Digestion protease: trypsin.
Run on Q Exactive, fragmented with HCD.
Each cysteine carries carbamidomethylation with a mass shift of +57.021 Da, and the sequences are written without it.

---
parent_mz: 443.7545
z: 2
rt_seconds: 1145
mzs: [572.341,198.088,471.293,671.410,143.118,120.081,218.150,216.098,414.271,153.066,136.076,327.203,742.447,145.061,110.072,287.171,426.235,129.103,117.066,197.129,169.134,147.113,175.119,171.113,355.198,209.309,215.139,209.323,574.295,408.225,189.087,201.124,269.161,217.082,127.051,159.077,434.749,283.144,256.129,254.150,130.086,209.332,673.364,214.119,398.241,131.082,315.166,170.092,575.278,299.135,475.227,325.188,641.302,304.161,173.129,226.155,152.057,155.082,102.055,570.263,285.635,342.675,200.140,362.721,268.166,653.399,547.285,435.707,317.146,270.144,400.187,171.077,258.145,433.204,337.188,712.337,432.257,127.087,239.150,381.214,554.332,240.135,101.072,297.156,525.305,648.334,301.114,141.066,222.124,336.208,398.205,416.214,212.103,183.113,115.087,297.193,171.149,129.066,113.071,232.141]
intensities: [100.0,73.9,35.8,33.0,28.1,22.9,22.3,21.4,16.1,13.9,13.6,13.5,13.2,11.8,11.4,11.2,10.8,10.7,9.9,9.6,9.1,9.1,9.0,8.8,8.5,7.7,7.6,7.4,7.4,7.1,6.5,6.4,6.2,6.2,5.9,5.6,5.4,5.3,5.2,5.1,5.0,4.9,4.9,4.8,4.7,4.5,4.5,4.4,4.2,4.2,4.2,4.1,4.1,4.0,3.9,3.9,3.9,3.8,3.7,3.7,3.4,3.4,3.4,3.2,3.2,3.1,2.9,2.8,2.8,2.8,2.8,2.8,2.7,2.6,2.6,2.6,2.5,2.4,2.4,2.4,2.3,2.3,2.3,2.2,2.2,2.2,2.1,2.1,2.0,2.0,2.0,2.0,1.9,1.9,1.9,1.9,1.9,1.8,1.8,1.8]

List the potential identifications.
- GSAVTGPVAK, 0.99

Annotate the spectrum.
117.066 (a2), 127.051 (b2-H2O), 127.087 (int GP-CO), 129.103 (y1-H2O), 130.086 (y1-NH3), 131.082 (int SA-CO), 141.066 (int SA-H2O), 143.118 (int AV-CO), 145.061 (b2), 147.113 (y1), 155.082 (int GP), 159.077 (int SA), 169.134 (int PV-CO), 171.113 (int AV), 197.129 (int PV), 198.088 (b3-H2O), 200.140 (y2-H2O), 201.124 (y2-NH3), 216.098 (b3), 218.150 (y2), 240.135 (int SAV-H2O), 254.150 (int GPV), 256.129 (int TGP), 258.145 (int SAV), 268.166 (int PVA), 287.171 (a4), 297.156 (b4-H2O), 315.166 (b4), 325.188 (int GPVA), 327.203 (y7-H2O(2+)), 336.208 (y7(2+)), 355.198 (int VTGP), 362.721 (y8-H2O(2+)), 398.205 (b5-H2O), 414.271 (y4), 416.214 (b5), 434.749 (p-H2O(2+)), 471.293 (y5), 554.332 (y6-H2O), 572.341 (y6), 653.399 (y7-H2O), 671.410 (y7), 742.447 (y8)

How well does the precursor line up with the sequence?
Expected m/z 443.7533; deviation +2.8 ppm.

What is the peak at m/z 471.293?
Ion y5 is the peak at m/z 471.293: the last 5 residues (GPVAK), charge 1+.